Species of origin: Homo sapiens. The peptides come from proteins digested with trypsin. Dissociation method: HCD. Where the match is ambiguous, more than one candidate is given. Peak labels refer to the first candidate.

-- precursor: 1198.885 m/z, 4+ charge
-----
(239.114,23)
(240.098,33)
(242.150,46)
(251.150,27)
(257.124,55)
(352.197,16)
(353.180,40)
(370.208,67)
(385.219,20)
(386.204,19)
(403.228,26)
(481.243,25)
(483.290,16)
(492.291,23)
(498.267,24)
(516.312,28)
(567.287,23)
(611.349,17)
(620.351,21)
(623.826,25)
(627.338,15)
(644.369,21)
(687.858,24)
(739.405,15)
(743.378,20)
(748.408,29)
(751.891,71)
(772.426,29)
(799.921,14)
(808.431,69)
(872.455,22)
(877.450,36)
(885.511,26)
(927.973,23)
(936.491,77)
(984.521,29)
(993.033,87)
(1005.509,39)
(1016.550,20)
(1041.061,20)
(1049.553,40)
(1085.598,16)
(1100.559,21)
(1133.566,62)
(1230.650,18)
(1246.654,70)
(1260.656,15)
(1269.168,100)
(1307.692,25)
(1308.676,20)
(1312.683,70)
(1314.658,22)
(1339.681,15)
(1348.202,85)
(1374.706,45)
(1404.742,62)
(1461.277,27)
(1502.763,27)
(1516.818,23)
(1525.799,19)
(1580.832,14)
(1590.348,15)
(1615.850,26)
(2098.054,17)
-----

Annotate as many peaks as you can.
- y3, 403.23
- y4, 516.31
- y5, 644.37
- y6, 772.43
- y7, 885.51
- y8, 1016.55
- y10, 1307.69
- y17, 2098.05
- y17++, 1049.55
- y21++, 1269.17
- y22++, 1312.68
- y23++, 1348.20
- y24++, 1404.74
- b2, 251.15
- b4, 492.29
- b5, 620.35
- b6, 748.41
- b7, 877.45
- b8, 1005.51
- b9, 1133.57
- b9++, 567.29
- b10, 1246.65
- b10++, 623.83
- b11, 1374.71
- b11++, 687.86
- b12, 1502.76
- b12++, 751.89
- b13, 1615.85
- b13++, 808.43
- b14++, 872.46
- b15++, 936.49
- b16++, 993.03
- b25++, 1461.28
- y3-H2O, 385.22
- y3-NH3, 386.20
- y5-NH3, 627.34
- y21-NH3++, 1260.66
- y23-NH3++, 1339.68
- y26-NH3++, 1516.82
- y27-NH3++, 1580.83
- b12-NH3++, 743.38
- b13-NH3++, 799.92
- b15-NH3++, 927.97
- b16-NH3++, 984.52
- b17-NH3++, 1041.06
- internal LQ, 242.15
- internal QQ, 257.12
- internal LQQ, 370.21
- internal LLQQ, 483.29
- internal LQQQ, 498.27

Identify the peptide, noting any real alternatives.
HLLQQQEQQLQQLQQLLASPQLTPEHQTVVYQMIQQIQQK [secure, 99%]

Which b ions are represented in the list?
b2, b4, b5, b6, b7, b8, b9, b10, b11, b12, b13, b14, b15, b16 and b25.